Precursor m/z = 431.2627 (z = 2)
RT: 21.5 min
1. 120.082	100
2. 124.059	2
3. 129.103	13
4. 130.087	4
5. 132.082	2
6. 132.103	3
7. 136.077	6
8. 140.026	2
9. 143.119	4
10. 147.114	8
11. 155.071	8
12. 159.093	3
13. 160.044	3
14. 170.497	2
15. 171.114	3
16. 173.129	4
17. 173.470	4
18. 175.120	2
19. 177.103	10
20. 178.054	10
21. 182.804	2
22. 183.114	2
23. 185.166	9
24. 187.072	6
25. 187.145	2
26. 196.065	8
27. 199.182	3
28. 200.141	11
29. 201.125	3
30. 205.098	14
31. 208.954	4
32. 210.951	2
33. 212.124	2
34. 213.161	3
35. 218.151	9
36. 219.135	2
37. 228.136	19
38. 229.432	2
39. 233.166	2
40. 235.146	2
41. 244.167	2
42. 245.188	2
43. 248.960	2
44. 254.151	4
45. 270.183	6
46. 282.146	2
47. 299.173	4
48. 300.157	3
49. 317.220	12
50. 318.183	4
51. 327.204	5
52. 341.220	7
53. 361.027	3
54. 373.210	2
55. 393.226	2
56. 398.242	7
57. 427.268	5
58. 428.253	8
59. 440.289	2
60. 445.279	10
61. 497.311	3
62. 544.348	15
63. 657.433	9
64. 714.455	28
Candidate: FGLVQVAK, 0.99
Monoisotopic mass: 860.5120 Da
Intensity explained: 74%
Bonds covered: 7 of 7
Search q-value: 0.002
Species: Kuenenia stuttgartiensis
Measured neutral mass: 860.511 Da
Specificity: one end was not made by the enzyme
Fragment annotation: y1 (147.114), y2 (218.151), y3 (317.220), y4 (445.279), y5 (544.348), y6 (657.433), y7 (714.455), b2 (205.098), b3 (318.183), y1-H2O (129.103), y1-NH3 (130.087), y2-H2O (200.141), y2-NH3 (201.125), y4-H2O (427.268), y4-NH3 (428.253), a2 (177.103), GL-CO internal (143.119), GL internal (171.114), LV-CO internal (185.166), LV internal (213.161), VQ internal (228.136), GLV internal (270.183), QVA internal (299.173), VQV internal (327.204), LVQ internal (341.220), GLVQ internal (398.242), LVQV internal (440.289), F immonium (120.082)

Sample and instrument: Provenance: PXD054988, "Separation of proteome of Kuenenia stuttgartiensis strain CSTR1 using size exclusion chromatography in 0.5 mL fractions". The sample was taken from Candidatus Kuenenia stuttgartensis. Conditions of this sample: run type: fraction series; strain: CSTR1; material: cell extract; extract: size exclusion fraction F17 (0.5 mL); fraction: F17. The sample was digested using trypsin. Spectra from Orbitrap Fusion, fragmentation method HCD.